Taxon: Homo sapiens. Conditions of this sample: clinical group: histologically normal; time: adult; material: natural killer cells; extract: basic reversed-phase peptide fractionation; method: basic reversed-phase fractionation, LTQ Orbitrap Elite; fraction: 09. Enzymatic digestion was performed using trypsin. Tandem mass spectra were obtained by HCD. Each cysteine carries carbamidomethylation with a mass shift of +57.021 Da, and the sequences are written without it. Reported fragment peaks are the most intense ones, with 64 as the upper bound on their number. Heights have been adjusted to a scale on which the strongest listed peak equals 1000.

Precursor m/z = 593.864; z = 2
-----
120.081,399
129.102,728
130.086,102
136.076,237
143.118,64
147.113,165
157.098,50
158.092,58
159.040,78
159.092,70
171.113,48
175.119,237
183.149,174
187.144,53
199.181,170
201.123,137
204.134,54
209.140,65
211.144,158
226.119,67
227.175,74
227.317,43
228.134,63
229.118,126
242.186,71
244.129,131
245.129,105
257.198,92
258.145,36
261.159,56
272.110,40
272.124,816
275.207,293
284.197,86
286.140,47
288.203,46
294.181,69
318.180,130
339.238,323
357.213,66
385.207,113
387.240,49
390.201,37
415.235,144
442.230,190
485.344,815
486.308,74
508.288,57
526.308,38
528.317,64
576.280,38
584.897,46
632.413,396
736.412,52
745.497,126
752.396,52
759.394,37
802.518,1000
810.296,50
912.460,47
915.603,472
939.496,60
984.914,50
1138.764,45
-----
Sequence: [+43.0058]-DILGIFPIKK
Chance of being right: 99%
Other possibilities: none close
Modified residues: carbamylation on the N-terminus
Molecular formula: C57H95N13O14
Calculated monoisotopic mass: 1185.7121 Da
Intensity explained: 78%
Backbone bonds with an ion: 8 of 9
Protein match: Very-long-chain (3R)-3-hydroxyacyl-CoA dehydratase 4 (HACD4, Q5VWC8)
Position in protein: 220-229
Neutral mass: 1185.713 Da
Stretches of unproven order: P7-I8
Identified fragments:
802.52: y7
272.12: b2
485.34: y4
129.10: y1-H2O
915.60: y8
120.08: Imm-F
632.41: y5
339.24: internal PIK
275.21: y2
442.23: b4
183.15: internal PI-CO
199.18: internal IL-CO
147.11: y1
211.14: internal PI
415.24: internal GIFP
244.13: a2
318.18: internal GIF
745.50: y6
385.21: b3
245.13: internal FP
130.09: y1-NH3
257.20: y2-H2O
284.20: internal ILG
159.04: b1
227.18: internal IL
486.31: internal FPIK
242.19: internal IK
357.21: a3
143.12: internal LG-CO
261.16: internal IF
171.11: internal LG